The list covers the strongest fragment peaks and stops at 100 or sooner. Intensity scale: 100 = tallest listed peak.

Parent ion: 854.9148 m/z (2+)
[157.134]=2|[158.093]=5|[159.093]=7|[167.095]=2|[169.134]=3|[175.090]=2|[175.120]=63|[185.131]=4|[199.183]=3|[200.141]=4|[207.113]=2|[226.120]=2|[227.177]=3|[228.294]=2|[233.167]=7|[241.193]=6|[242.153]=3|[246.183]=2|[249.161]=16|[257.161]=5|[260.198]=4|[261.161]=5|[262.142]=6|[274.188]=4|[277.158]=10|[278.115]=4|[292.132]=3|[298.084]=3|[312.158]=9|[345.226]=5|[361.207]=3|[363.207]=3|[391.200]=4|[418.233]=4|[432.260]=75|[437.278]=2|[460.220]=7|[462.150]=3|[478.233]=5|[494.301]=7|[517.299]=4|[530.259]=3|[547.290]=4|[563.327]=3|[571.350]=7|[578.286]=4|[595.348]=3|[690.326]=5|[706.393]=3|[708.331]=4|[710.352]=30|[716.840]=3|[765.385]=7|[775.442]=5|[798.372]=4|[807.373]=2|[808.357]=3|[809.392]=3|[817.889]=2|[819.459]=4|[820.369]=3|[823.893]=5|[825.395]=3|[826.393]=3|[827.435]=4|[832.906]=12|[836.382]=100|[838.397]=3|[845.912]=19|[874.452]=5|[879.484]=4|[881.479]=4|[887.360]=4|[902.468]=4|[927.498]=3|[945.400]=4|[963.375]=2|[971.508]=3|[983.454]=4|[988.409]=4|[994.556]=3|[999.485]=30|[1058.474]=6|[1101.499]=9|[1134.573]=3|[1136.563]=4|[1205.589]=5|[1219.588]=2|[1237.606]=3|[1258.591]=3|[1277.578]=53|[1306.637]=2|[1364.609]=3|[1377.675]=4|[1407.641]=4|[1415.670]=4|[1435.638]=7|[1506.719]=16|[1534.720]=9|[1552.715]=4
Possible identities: no peptide assigned
Measured neutral mass: 1707.815 Da

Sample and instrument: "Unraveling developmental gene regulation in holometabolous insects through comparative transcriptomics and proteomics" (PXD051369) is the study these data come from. The sample material stems from Bombyx mori. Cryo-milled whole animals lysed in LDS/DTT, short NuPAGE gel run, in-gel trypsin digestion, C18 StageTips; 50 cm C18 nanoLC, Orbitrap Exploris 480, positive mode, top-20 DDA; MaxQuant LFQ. Experimental condition: material: whole animal; time: egg, freshly laid (white); stage: egg. Peptides were generated by digestion with trypsin. Run on Orbitrap Exploris 480, fragmented with HCD.